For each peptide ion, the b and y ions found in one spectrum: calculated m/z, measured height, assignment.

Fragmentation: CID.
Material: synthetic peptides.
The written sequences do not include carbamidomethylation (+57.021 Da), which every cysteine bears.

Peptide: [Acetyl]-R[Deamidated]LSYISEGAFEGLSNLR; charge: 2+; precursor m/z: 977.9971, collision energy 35
288.203[60] "y2"
313.187[310] "b2"
400.219[40] "b3"
402.246[180] "y3"
475.235[70] "b8²⁺"
489.278[899] "y4"
563.282[120] "b4"
596.801[30] "y11²⁺"
602.362[100] "y5"
659.383[999] "y6"
676.366[859] "b5"
677.320[370] "b12²⁺"
763.398[80] "b6"
788.426[699] "y7"
821.907[140] "y15²⁺"
834.399[40] "b15²⁺"
878.449[70] "y16²⁺"
892.441[120] "b7"
935.495[829] "y8"
949.463[480] "b8"
1006.532[80] "y9"
1020.500[579] "b9"
1063.553[639] "y10"
1167.568[200] "b10"
1192.596[490] "y11"
1279.628[889] "y12"
1296.611[210] "b11"
1353.632[150] "b12"
1392.712[30] "y13"
1466.716[829] "b13"
1553.748[70] "b14"
1555.775[40] "y14"
1667.791[90] "b15"
1780.875[90] "b16"

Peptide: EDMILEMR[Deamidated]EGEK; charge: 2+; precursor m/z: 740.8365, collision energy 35
245.077[90] "b2"
276.155[60] "y2"
333.177[280] "y3"
376.117[380] "b3"
440.197[120] "y7²⁺"
462.219[450] "y4"
489.201[340] "b4"
496.740[180] "y8²⁺"
510.230[140] "b8²⁺"
553.282[90] "y9²⁺"
574.752[300] "b9²⁺"
602.285[529] "b5"
603.263[230] "b10²⁺"
618.802[340] "y10²⁺"
619.305[679] "y5"
667.784[50] "b11²⁺"
676.315[500] "y11²⁺"
731.328[120] "b6"
750.345[839] "y6"
862.369[220] "b7"
879.388[959] "y7"
992.472[999] "y8"
1019.454[120] "b8"
1105.556[370] "y9"
1148.496[30] "b9"
1205.518[100] "b10"
1236.596[250] "y10"
1334.560[240] "b11"
1351.623[60] "y11"

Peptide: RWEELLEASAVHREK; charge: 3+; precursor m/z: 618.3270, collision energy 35
236.619[40] "b3²⁺"
276.155[100] "y2"
285.161[70] "y4²⁺"
301.140[30] "b4²⁺"
334.696[110] "y5²⁺"
343.188[70] "b2"
370.214[70] "y6²⁺"
413.730[160] "y7²⁺"
432.257[250] "y3"
449.249[330] "y8²⁺"
472.230[100] "b3"
478.745[120] "b7²⁺"
513.770[130] "y9²⁺"
514.264[130] "b8²⁺"
557.780[150] "b9²⁺"
569.315[999] "y4"
570.312[260] "y10²⁺"
593.299[110] "b10²⁺"
601.273[440] "b4"
626.854[40] "y11²⁺"
642.833[40] "b11²⁺"
668.384[460] "y5"
691.375[50] "y12²⁺"
711.362[130] "b12²⁺"
714.357[460] "b5"
739.421[250] "y6"
755.897[30] "y13²⁺"
789.413[270] "b13²⁺"
826.453[380] "y7"
827.441[589] "b6"
848.936[240] "y14²⁺"
853.934[230] "b14²⁺"
897.490[290] "y8"
956.484[450] "b7"
1026.533[190] "y9"
1027.521[160] "b8"
1114.553[50] "b9"
1139.617[20] "y10"
1185.590[150] "b10"
1284.658[110] "b11"

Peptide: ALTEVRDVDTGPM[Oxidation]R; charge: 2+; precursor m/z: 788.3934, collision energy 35
476.229[30] "y4"
500.259[10] "b9²⁺"
514.287[100] "b5"
577.276[509] "y5"
579.293[10] "b11²⁺"
581.288[70] "y10²⁺"
627.820[20] "b12²⁺"
645.809[20] "y11²⁺"
670.388[30] "b6"
692.303[40] "y6"
696.333[10] "y12²⁺"
752.875[50] "y13²⁺"
884.484[30] "b8"
906.399[20] "y8"
999.511[999] "b9"
1100.558[30] "b10"
1157.580[20] "b11"
1161.568[10] "y10"
1401.668[10] "b13"

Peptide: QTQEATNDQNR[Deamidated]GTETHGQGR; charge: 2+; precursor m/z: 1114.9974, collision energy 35
360.199[10] "y3"
417.220[80] "y4"
554.279[80] "y5"
655.327[130] "y6"
773.342[30] "b7"
784.370[80] "y7"
785.851[40] "y14²⁺"
836.375[90] "y15²⁺"
871.894[180] "y16²⁺"
885.417[90] "y8"
888.369[170] "b8"
942.439[999] "y9"
999.431[30] "b18²⁺"
1000.444[10] "y18²⁺"
1027.942[50] "b19²⁺"
1050.968[70] "y19²⁺"
1099.524[70] "y10"
1130.471[20] "b10"
1213.567[50] "y11"
1341.625[340] "y12"
1456.652[80] "y13"
1570.695[20] "y14"
1671.743[10] "y15"
1675.715[10] "b15"
1742.780[30] "y16"
1812.774[40] "b16"
1869.796[10] "b17"

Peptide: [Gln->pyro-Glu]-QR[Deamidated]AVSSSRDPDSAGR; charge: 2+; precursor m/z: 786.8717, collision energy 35
340.162[30] "b3"
390.210[450] "y4"
602.289[999] "y6"
652.813[110] "y13²⁺"
717.316[30] "y7"
856.427[20] "b8"
971.454[909] "b9"
1183.534[270] "b11"
1341.603[10] "b13"
1398.624[10] "b14"

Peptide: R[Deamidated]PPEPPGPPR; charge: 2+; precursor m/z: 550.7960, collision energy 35
255.145[10] "b2"
310.679[90] "y6²⁺"
369.224[10] "y3"
423.727[180] "y8²⁺"
463.740[110] "b9²⁺"
472.253[999] "y9²⁺"
481.241[70] "b4"
523.299[20] "y5"
620.352[340] "y6"
749.394[10] "y7"
846.447[270] "y8"

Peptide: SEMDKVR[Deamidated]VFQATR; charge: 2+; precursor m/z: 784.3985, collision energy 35
276.167[50] "y2"
347.204[90] "y3"
348.122[50] "b3"
463.149[170] "b4"
473.737[30] "b8²⁺"
475.262[120] "y4"
547.271[20] "b9²⁺"
553.327[150] "y9²⁺"
591.244[180] "b5"
611.300[40] "b10²⁺"
622.331[559] "y5"
676.361[370] "y11²⁺"
690.313[729] "b6"
697.343[20] "b12²⁺"
721.399[999] "y6"
847.398[80] "b7"
878.484[659] "y7"
946.466[170] "b8"
977.553[390] "y8"
1093.535[100] "b9"
1105.648[90] "y9"
1220.675[30] "y10"
1221.593[100] "b10"
1292.630[30] "b11"
1351.715[40] "y11"
1393.678[60] "b12"

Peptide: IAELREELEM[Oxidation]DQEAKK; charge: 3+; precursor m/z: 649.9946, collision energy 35
185.128[10] "b2"
275.208[20] "y2"
302.177[40] "y5²⁺"
314.171[40] "b3"
346.245[50] "y3"
421.224[20] "b7²⁺"
427.255[10] "b4"
433.208[110] "y7²⁺"
475.287[40] "y4"
477.766[20] "b8²⁺"
497.729[40] "y8²⁺"
542.288[30] "b9²⁺"
554.271[130] "y9²⁺"
583.356[40] "b5"
603.346[130] "y5"
615.805[20] "b10²⁺"
618.792[30] "y10²⁺"
673.319[30] "b11²⁺"
683.314[20] "y11²⁺"
712.399[40] "b6"
718.373[130] "y6"
737.348[30] "b12²⁺"
761.364[60] "y12²⁺"
801.869[90] "b13²⁺"
817.906[300] "y13²⁺"
837.388[30] "b14²⁺"
841.441[240] "b7"
865.408[160] "y7"
882.428[999] "y14²⁺"
901.435[30] "b15²⁺"
917.946[839] "y15²⁺"
954.525[150] "b8"
994.451[60] "y8"
1083.568[140] "b9"
1107.535[20] "y9"
1230.604[20] "b10"
1345.630[50] "b11"
1673.769[10] "b14"

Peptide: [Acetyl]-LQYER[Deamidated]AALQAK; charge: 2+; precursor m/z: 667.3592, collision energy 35
218.150[200] "y2"
284.160[220] "b2"
346.208[689] "y3"
447.224[160] "b3"
459.293[909] "y4"
494.759[10] "b8²⁺"
525.783[110] "y9²⁺"
530.330[519] "y5"
558.788[30] "b9²⁺"
576.266[400] "b4"
589.812[480] "y10²⁺"
601.367[330] "y6"
733.352[80] "b5"
758.452[260] "y7"
804.389[500] "b6"
875.426[999] "b7"
887.495[160] "y8"
988.510[989] "b8"
1050.558[290] "y9"
1116.568[150] "b9"
1187.605[500] "b10"

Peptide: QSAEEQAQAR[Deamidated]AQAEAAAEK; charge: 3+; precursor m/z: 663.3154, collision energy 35
216.098[20] "b2"
276.155[130] "y2"
287.135[10] "b3"
309.658[10] "y6²⁺"
347.193[340] "y3"
409.206[120] "y8²⁺"
416.178[70] "b4"
418.230[320] "y4"
444.725[160] "y9²⁺"
489.267[340] "y5"
523.267[290] "y10²⁺"
545.220[80] "b5"
550.752[270] "b10²⁺"
558.786[490] "y11²⁺"
586.271[430] "b11²⁺"
618.309[749] "y6"
622.815[330] "y12²⁺"
650.300[190] "b12²⁺"
673.279[180] "b6"
685.818[440] "b13²⁺"
689.346[779] "y7"
722.363[170] "y14²⁺"
744.316[200] "b7"
750.340[220] "b14²⁺"
785.858[230] "b15²⁺"
786.884[220] "y15²⁺"
817.405[709] "y8"
821.377[210] "b16²⁺"
851.406[60] "y16²⁺"
856.895[170] "b17²⁺"
872.374[539] "b8"
886.924[100] "y17²⁺"
888.442[999] "y9"
921.417[230] "b18²⁺"
930.440[20] "y18²⁺"
943.412[240] "b9"
1045.527[130] "y10"
1100.497[150] "b10"
1116.564[90] "y11"
1171.534[70] "b11"
1244.623[20] "y12"
1299.592[10] "b12"